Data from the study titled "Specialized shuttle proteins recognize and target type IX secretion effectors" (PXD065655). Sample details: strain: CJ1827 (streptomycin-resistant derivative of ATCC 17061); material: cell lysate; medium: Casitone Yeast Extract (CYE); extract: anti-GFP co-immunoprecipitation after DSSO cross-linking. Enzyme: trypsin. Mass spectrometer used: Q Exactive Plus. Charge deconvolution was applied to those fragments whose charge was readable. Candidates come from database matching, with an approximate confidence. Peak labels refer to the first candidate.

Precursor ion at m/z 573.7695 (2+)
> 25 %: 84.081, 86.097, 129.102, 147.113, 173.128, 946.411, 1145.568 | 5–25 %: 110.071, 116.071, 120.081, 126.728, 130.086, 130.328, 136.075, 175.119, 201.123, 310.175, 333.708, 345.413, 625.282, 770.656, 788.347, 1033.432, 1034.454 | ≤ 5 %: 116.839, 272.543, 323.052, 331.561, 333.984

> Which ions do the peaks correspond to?
147.11 (y1), 310.18 (y2), 625.28 (y5), 788.35 (y6), 946.41 (y8), 1033.43 (y9), 201.12 (b2), 129.10 (y1-H2O), 130.09 (y1-NH3), 173.13 (a2), 84.08 (imm K-NH3), 86.10 (imm L/I), 136.08 (imm Y)

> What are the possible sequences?
LSGTYDAEYK (prob. 0.99)

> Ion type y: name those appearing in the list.
y1, y2, y5, y6, y8 and y9.